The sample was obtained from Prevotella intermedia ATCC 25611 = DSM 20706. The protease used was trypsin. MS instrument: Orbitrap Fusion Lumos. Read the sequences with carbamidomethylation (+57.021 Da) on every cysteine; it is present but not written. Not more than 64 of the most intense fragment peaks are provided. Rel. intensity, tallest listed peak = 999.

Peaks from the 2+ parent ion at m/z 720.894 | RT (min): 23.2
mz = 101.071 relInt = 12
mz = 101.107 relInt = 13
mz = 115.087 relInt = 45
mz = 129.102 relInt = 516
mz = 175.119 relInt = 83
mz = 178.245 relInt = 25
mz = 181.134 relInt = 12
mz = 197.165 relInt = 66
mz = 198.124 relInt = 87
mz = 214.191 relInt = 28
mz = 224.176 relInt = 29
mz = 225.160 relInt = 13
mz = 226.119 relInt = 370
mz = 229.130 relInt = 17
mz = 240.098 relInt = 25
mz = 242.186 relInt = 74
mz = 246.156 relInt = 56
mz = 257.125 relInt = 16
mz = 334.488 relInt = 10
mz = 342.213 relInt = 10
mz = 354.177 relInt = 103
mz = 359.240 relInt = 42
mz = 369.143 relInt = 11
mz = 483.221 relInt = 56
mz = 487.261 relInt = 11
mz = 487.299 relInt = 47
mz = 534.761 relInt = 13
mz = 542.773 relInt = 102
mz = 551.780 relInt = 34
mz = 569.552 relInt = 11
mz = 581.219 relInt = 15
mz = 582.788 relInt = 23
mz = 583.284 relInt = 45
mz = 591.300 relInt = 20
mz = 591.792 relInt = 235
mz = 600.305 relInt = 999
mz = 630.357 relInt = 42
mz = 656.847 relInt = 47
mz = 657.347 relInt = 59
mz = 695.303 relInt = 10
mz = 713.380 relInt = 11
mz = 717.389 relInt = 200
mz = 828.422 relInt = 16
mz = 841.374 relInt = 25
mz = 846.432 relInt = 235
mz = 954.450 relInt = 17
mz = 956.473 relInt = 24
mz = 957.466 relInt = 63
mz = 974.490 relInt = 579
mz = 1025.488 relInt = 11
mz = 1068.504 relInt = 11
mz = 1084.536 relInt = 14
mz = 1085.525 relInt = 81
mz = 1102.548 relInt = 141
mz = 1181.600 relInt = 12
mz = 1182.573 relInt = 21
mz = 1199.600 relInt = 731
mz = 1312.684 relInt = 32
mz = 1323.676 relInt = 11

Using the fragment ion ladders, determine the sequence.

The precursor m/z of 720.894 at charge 2+ translates to a neutral mass of 1439.773 Da.

y series, read from the C-terminus, beginning at water plus a proton (19.018):
y1 175.119: +156.101 = R
y2 246.156: +71.037 = A
y3 359.240: +113.084 = L/I
y4 487.299: +128.059 = Q
y5 630.357: +143.058 = E(+14.02)
y6 717.389: +87.032 = S
y7 846.432: +129.043 = E
y8 974.490: +128.058 = Q
y9 1102.548: +128.058 = Q
y10 1199.600: +97.052 = P
y11 1312.684: +113.084 = L/I
Between the last y ion and the whole peptide (MH+): 128.10 = K

The spectrum matches KIPQQESE[Methyl]QLAR, whose calculated mass is 1439.773 Da. These steps cannot tell L from I.

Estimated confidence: highly likely
Peak identities: 600.31: y10++, 1199.60: y10, 974.49: y8, 226.12: int(PQ), 591.79: y10-NH3++, 846.43: y7, 717.39: y6, 1102.55: y9, 354.18: int(PQQ), 542.77: y9-H2O++, 198.12: int(PQ-CO), 175.12: y1, 1085.53: y9-NH3, 242.19: b2, 957.47: y8-NH3, 657.35: y11++ isotope, 246.16: y2, 483.22: int(PQQE), 656.85: y11++, 487.30: y4, 630.36: y5, 359.24: y3, 551.78: y9++, 1312.68: y11, 224.18: b2-H2O, 214.19: a2, 956.47: y8-H2O, 1182.57: y10-NH3, 591.30: y10-H2O++, 229.13: y2-NH3, 828.42: y7-H2O, 257.13: int(QQ), 1084.54: y9-H2O, 225.16: b2-NH3, 101.11: a1, 101.07: Imm-Q, 1181.60: y10-H2O, 342.21: y3-NH3